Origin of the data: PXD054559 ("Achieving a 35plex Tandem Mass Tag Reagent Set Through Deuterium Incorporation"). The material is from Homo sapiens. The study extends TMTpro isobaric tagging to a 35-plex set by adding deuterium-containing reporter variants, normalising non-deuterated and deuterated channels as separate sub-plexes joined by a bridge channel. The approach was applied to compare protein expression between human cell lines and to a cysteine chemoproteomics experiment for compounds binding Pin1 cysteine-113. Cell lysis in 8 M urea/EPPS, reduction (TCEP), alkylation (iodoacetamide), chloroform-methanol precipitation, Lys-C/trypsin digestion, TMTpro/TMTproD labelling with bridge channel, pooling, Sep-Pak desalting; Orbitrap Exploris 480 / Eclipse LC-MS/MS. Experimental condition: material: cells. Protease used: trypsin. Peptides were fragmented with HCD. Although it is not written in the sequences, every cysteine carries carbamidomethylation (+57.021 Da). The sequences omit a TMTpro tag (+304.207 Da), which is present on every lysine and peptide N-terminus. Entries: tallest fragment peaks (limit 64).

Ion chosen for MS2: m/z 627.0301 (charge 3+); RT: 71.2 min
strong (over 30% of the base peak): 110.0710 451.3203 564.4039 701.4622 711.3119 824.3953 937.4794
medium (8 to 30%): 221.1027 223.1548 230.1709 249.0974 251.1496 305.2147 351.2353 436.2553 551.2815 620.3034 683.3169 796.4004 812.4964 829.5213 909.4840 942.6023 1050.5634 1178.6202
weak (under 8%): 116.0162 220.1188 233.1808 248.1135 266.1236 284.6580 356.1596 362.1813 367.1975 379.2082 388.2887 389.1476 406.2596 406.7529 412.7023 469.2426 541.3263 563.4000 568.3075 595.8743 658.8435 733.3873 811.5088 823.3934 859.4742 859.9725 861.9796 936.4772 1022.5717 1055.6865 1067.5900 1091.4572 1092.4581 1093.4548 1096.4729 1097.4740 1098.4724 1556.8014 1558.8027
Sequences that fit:
1. MDCLLLQHLK | very strong
Modified residues: only the fixed ones
Precursor mass error: -1.7 ppm
Matched intensity: 81%
Bond coverage: 9 of 9
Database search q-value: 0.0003
From protein: Actin-related protein 8 (ACTR8, Q9H981)
Position in protein: 338-347
Neutral mass: 1878.068 Da
Annotated peaks: Imm-H at 110.0710 | int(HL-28) at 223.1548 | int(HL) at 251.1496 | int(QH) at 266.1236 | tag ion at 305.2147 | y3^2 at 351.2353 | int(LQH) at 379.2082 | int(DCL) at 389.1476 | y4-17^2 at 406.7529 | b1 at 436.2553 | y1 at 451.3203 | b2 at 551.2815 | y2 at 564.4039 | a3 at 683.3169 | y3 at 701.4622 | b3 at 711.3119 | a4 at 796.4004 | y4-18 at 811.5088 | y4-17 at 812.4964 | b4 at 824.3953 | y4 at 829.5213 | a5 at 909.4840 | b5 at 937.4794 | y5 at 942.6023 | a6 at 1022.5717 | b6 at 1050.5634 | y6 at 1055.6865 | b7 at 1178.6202